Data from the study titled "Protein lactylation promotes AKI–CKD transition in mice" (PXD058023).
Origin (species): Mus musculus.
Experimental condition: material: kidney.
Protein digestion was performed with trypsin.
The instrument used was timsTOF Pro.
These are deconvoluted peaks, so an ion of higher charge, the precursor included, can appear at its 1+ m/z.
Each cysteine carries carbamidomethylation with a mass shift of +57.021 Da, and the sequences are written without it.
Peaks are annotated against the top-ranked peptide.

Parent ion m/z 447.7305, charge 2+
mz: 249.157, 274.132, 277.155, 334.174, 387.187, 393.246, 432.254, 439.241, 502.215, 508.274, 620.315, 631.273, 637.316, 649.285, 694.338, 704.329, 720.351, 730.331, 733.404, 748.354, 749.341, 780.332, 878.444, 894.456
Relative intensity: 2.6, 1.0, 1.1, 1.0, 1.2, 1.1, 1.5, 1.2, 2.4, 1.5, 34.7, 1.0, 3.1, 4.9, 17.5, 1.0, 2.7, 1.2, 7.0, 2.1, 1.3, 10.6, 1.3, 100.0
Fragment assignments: b3 at 387.187; y3 at 393.246; b4 at 502.215; y4 at 508.274; b5-H2O at 631.273; y5 at 637.316; b5 at 649.285; y6 at 694.338; a6 at 720.351; b6-H2O at 730.331; b6 at 748.354; precursor at 894.456
Assignment: K(lac)GEDFVK
Posterior probability: 0.75
Runners-up: none close